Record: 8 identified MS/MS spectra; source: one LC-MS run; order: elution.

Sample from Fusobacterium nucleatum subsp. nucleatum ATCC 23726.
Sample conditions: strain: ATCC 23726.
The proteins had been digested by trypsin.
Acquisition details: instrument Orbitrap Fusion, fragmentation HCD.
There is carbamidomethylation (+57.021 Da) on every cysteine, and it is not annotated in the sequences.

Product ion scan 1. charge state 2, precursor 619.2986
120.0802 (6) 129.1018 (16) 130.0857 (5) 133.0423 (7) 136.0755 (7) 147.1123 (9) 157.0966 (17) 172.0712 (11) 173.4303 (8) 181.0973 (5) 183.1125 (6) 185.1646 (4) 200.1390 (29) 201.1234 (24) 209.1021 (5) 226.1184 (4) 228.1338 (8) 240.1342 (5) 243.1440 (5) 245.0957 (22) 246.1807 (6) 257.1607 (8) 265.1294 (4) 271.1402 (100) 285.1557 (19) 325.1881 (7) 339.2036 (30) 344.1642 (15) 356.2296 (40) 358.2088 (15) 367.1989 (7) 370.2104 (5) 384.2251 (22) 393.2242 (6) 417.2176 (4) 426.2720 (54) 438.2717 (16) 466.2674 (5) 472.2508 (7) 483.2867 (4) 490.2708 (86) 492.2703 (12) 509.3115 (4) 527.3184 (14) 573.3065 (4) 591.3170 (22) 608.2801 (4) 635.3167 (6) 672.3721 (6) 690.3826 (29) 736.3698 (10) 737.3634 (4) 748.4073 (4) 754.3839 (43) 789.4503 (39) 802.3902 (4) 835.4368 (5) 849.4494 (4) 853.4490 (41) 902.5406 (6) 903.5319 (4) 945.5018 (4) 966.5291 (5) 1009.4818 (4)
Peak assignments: 147.1123 (y1 +K), 358.2088 (y3 +PN), 472.2508 (y4 +N), 635.3167 (y5 +Y), 748.4073 (y6 +I), 849.4494 (y7 +T), 1009.4818 (y8 +C), 129.1018 (y1-H2O), 130.0857 (y1-NH3), 243.1440 (y2-H2O), 201.1234 (a2), 133.0423 (imm(C(cam))), 136.0755 (imm(Y))
Sequence: DICTIYNPNK - high
Organism: Fusobacterium nucleatum; Observed mass: 1236.583 Da
Probably co-isolated: VGNIVYTPM[+15.9949]VK, 2+, precursor 618.84. Ions: 157.0966 (b2), 246.1807 (y2), 271.1402 (b3), 384.2251 (b4), 490.2708 (y4), 591.3170 (y5), 754.3839 (y6), 853.4490 (y7), 966.5291 (y8)

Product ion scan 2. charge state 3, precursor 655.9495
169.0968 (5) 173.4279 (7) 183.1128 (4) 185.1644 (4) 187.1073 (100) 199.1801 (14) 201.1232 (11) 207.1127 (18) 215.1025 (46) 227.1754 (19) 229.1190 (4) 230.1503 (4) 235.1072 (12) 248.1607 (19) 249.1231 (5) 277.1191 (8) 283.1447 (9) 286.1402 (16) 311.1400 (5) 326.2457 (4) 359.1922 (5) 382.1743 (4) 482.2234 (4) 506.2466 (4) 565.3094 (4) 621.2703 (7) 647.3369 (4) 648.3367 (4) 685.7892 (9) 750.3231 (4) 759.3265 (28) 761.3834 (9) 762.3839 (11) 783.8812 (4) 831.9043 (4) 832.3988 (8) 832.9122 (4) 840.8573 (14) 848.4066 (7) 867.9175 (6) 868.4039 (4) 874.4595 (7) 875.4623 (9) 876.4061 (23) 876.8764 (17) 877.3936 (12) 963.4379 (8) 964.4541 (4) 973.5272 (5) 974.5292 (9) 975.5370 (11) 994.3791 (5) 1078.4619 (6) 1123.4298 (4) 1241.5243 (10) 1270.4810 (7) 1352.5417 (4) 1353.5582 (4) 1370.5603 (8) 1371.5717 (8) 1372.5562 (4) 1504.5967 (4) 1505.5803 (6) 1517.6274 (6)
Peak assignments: 248.1607 (y2 +TK), 506.2466 (y4 +EE), 848.4066 (y7 +RGE), 963.4379 (y8 +D), 482.2234 (y8(2+)), 1078.4619 (y9 +D), 1241.5243 (y10 +Y), 621.2703 (y10(2+)), 1370.5603 (y11 +E), 685.7892 (y11(2+)), 1517.6274 (y12 +F), 759.3265 (y12(2+)), 840.8573 (y13(2+) +Y), 215.1025 (b2 +DV), 286.1402 (b3 +A), 230.1503 (y2-H2O), 359.1922 (y3-H2O), 1352.5417 (y11-H2O), 1353.5582 (y11-NH3), 750.3231 (y12-H2O(2+)), 187.1073 (a2), 207.1127 (AY-CO internal), 235.1072 (AY internal), 249.1231 (FE-CO internal), 277.1191 (FE internal), 283.1447 (YF-CO internal), 311.1400 (YF internal), 382.1743 (AYF internal), 1371.5717 (y11 isotope)
Sequence: DVAYFEYDDRGEEETK - very high
Organism: Fusobacterium nucleatum; Observed mass: 1964.827 Da

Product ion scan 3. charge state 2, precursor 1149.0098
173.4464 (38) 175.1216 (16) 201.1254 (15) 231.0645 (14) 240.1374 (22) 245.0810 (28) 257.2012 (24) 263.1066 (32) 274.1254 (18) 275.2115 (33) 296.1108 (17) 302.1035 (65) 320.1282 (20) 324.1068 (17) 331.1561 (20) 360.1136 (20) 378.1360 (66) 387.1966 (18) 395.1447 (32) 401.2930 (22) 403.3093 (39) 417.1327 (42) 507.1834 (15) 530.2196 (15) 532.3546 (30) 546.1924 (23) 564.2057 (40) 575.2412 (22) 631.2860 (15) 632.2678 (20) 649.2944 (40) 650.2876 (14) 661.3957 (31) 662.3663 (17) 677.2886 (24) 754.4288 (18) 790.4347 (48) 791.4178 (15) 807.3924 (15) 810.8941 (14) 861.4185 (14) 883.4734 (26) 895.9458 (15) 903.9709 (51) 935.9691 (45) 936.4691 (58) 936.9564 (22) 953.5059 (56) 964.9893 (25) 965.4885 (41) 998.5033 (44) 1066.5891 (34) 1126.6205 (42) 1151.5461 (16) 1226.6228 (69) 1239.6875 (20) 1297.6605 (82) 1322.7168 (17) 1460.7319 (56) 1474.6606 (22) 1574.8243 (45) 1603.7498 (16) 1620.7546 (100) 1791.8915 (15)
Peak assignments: 275.2115 (y2 +KK), 403.3093 (y3 +K), 532.3546 (y4 +E), 661.3957 (y5 +E), 790.4347 (y6 +E), 953.5059 (y7 +Y), 1066.5891 (y8 +L), 1226.6228 (y9 +C), 1297.6605 (y10 +A), 1460.7319 (y11 +Y), 1620.7546 (y12 +C), 810.8941 (y12(2+)), 895.9458 (y14(2+) +GI), 263.1066 (b2 +FD), 378.1360 (b3 +D), 507.1834 (b4 +E), 564.2057 (b5 +G), 677.2886 (b6 +I), 257.2012 (y2-H2O), 936.4691 (y7-NH3), 1603.7498 (y12-NH3), 546.1924 (b5-H2O), 649.2944 (a6), 231.0645 (DD internal), 245.0810 (DE internal), 274.1254 (IC internal), 296.1108 (CY-CO internal), 302.1035 (DEG internal), 324.1068 (CY internal), 395.1447 (CYA internal), 417.1327 (DDEG internal)
Sequence: FDDEGICYACLYEEEKKK - very high
Organism: Fusobacterium nucleatum; Observed mass: 2296.005 Da

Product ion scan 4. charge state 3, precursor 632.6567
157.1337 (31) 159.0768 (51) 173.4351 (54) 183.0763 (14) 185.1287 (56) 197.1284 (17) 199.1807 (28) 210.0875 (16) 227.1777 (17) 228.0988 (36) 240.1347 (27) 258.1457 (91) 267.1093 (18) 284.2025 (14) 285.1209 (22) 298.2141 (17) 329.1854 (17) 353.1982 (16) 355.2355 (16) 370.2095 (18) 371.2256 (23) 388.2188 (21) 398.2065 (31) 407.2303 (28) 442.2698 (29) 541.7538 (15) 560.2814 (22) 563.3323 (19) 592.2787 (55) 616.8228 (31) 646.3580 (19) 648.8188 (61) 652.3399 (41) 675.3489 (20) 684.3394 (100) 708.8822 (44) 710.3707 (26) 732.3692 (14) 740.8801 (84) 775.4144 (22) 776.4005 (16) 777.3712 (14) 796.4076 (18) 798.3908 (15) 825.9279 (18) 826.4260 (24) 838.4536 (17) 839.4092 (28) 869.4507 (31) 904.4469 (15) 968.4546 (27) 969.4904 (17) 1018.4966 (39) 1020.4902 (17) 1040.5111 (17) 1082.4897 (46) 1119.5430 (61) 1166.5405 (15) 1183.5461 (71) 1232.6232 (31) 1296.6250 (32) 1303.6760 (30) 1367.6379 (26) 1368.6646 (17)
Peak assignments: 407.2303 (y3 +PYK), 563.3323 (y4 +R), 710.3707 (y5 +M[+15.9949]), 839.4092 (y6 +E), 968.4546 (y7 +E), 1082.4897 (y8 +N), 541.7538 (y8(2+)), 1183.5461 (y9 +T), 592.2787 (y9(2+)), 1296.6250 (y10 +L), 648.8188 (y10(2+)), 684.3394 (y11(2+) +A), 740.8801 (y12(2+) +L), 825.9279 (y14(2+) +GL), 869.4507 (y15(2+) +S), 159.0768 (b2 +GT), 775.4144 (y6-CH4SO), 1018.4966 (y8-CH4SO), 1119.5430 (y9-CH4SO), 560.2814 (y9-CH4SO(2+)), 616.8228 (y10-CH4SO(2+)), 1303.6760 (y11-CH4SO), 652.3399 (y11-CH4SO(2+)), 708.8822 (y12-CH4SO(2+)), 732.3692 (y12-NH3(2+)), 228.0988 (b3-H2O), 285.1209 (b4-H2O), 398.2065 (b5-H2O), 157.1337 (LA-CO internal), 185.1287 (LA internal), 199.1807 (LL-CO internal), 227.1777 (LL internal), 240.1347 (SGL-H2O internal), 258.1457 (SGL internal), 298.2141 (LLA internal), 329.1854 (LTN internal), 355.2355 (GLLA internal), 826.4260 (y14(2+) isotope)
Sequence: GTSGLLALTNEEM[+15.9949]RPYK - very high
Organism: Fusobacterium nucleatum; Observed mass: 1894.948 Da

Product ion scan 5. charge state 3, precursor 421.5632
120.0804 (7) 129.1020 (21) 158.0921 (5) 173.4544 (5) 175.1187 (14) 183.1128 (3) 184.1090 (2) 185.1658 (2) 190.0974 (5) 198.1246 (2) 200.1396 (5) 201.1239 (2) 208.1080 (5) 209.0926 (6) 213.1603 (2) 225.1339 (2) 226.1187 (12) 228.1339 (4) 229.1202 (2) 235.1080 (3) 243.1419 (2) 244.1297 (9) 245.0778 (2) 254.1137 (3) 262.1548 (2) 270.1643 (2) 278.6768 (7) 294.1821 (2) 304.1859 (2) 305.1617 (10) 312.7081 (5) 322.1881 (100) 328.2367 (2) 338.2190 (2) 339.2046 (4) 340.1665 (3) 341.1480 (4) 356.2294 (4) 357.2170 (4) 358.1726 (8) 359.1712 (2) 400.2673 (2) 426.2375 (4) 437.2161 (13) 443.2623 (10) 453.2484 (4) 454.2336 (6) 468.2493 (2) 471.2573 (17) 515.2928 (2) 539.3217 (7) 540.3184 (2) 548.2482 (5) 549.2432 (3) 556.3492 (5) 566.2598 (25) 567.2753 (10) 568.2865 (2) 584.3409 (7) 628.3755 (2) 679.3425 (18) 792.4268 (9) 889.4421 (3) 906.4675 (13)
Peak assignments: 175.1187 (y1 +R), 322.1881 (y2 +F), 437.2161 (y3 +D), 566.2598 (y4 +E), 679.3425 (y5 +L), 792.4268 (y6 +I), 906.4675 (y7 +N), 229.1202 (b2 +ID), 357.2170 (b3 +K), 471.2573 (b4 +N), 584.3409 (b5 +I), 158.0921 (y1-NH3), 305.1617 (y2-NH3), 548.2482 (y4-H2O), 889.4421 (y7-NH3), 339.2046 (b3-H2O), 453.2484 (b4-H2O), 454.2336 (b4-NH3), 201.1239 (a2), 443.2623 (a4), 556.3492 (a5), 200.1396 (NI-CO internal), 228.1339 (NI internal), 244.1297 (DK internal), 245.0778 (ED internal), 356.2294 (KNI internal), 358.1726 (DKN internal), 120.0804 (imm(F))
Sequence: IDKNILEDFR - very high
Organism: Fusobacterium nucleatum; Observed mass: 1261.668 Da

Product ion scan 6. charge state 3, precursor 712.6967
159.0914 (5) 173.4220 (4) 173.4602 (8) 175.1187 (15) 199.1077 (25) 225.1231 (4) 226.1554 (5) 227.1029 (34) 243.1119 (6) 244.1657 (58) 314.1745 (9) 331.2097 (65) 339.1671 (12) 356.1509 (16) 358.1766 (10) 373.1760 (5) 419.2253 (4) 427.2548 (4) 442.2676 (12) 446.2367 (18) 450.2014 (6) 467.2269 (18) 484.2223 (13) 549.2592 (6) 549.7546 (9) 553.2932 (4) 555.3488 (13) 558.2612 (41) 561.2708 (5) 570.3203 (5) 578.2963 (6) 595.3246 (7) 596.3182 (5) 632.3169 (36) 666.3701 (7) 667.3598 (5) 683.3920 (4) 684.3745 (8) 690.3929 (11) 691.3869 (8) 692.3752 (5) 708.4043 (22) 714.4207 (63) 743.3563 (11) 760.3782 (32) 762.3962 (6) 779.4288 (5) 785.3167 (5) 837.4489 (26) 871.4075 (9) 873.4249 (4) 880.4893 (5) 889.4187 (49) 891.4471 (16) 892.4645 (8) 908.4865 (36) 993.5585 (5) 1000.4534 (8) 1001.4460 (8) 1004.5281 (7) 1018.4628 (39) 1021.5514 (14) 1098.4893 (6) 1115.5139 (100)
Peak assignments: 175.1187 (y1 +R), 331.2097 (y3 +GV), 446.2367 (y4 +D), 632.3169 (y5 +W), 760.3782 (y6 +Q), 889.4187 (y7 +E), 1018.4628 (y8 +E), 1115.5139 (y9 +P), 558.2612 (y9(2+)), 225.1231 (b2 +[-17.0265]-QL), 339.1671 (b3 +N), 467.2269 (b4 +Q), 595.3246 (b5 +K), 708.4043 (b6 +L), 837.4489 (b7 +E), 419.2253 (b7(2+)), 908.4865 (b8 +A), 743.3563 (y6-NH3), 871.4075 (y7-H2O), 1000.4534 (y8-H2O), 1098.4893 (y9-NH3), 549.2592 (y9-H2O(2+)), 450.2014 (b4-NH3), 578.2963 (b5-NH3), 690.3929 (b6-H2O), 880.4893 (a8), 199.1077 (PE-CO internal), 227.1029 (PE internal), 243.1119 (NQ internal), 314.1745 (LEA internal), 427.2548 (LEAL internal), 442.2676 (KLEA internal), 785.3167 (PEEQWD internal), 159.0914 (imm(W))
Sequence: [-17.0265]-QLNQKLEALPEEQWDGVR - very high
Organism: Fusobacterium nucleatum; Observed mass: 2135.068 Da

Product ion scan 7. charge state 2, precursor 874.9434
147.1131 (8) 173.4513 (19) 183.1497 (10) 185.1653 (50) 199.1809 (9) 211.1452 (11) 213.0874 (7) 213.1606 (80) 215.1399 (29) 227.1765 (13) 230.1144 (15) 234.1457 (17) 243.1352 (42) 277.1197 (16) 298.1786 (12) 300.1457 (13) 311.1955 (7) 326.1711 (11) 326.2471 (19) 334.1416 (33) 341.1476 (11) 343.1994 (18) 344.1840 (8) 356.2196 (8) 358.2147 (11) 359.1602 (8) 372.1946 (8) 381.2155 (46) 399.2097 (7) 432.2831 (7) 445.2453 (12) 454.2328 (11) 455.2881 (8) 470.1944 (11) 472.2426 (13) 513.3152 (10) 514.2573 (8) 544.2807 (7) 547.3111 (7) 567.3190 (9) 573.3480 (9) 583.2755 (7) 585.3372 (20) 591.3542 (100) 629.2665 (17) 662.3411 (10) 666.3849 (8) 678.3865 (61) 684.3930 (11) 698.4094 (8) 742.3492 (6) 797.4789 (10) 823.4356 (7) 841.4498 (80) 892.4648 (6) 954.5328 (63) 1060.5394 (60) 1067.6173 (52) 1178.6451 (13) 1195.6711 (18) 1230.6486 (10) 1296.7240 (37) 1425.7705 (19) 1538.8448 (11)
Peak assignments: 147.1131 (y1 +K), 432.2831 (y4 +IAT), 547.3111 (y5 +D), 662.3411 (y6 +D), 1060.5394 (y10), 1230.6486 (y12 +GL), 243.1352 (b2 +EI), 372.1946 (b3-H2O), 215.1399 (a2)
Sequence: EIFEGLPAMVDDIATK - high
Organism: Fusobacterium nucleatum; Observed mass: 1747.872 Da

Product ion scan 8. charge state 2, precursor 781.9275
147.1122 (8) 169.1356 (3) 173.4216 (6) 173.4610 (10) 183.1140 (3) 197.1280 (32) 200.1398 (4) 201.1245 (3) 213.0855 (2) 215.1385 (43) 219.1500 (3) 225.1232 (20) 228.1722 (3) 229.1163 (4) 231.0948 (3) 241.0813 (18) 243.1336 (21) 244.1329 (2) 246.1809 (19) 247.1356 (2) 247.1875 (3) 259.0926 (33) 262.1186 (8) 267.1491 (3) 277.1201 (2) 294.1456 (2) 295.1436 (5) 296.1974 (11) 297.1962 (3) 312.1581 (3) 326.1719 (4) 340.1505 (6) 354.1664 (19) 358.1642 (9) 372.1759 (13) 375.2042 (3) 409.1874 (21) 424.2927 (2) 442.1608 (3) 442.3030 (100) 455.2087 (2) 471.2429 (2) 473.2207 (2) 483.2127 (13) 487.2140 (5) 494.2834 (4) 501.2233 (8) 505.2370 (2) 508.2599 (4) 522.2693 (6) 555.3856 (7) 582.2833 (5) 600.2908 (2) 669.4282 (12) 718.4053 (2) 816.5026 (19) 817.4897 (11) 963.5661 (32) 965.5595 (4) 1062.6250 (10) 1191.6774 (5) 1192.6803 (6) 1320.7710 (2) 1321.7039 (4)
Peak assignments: 147.1122 (y1 +K), 246.1809 (y2 +V), 442.3030 (y4 +PV), 555.3856 (y5 +I), 669.4282 (y6 +N), 816.5026 (y7 +F), 963.5661 (y8 +F), 1062.6250 (y9 +V), 1191.6774 (y10 +E), 243.1336 (b2 +EL), 372.1759 (b3 +E), 501.2233 (b4 +E), 600.2908 (b5 +V), 228.1722 (y2-H2O), 424.2927 (y4-H2O), 225.1232 (b2-H2O), 354.1664 (b3-H2O), 483.2127 (b4-H2O), 215.1385 (a2), 473.2207 (a4), 197.1280 (PV internal), 201.1245 (EV-CO internal), 229.1163 (EV internal), 241.0813 (EE-H2O internal), 259.0926 (EE internal), 262.1186 (FN internal), 267.1491 (FF-CO internal), 295.1436 (FF internal), 296.1974 (PVV internal), 375.2042 (FNI internal), 409.1874 (FFN internal), 471.2429 (LEEV internal), 522.2693 (FFNI internal), 1192.6803 (y10 isotope)
Sequence: ELEEVFFNIPVVK - very high
Organism: Fusobacterium nucleatum; Observed mass: 1561.840 Da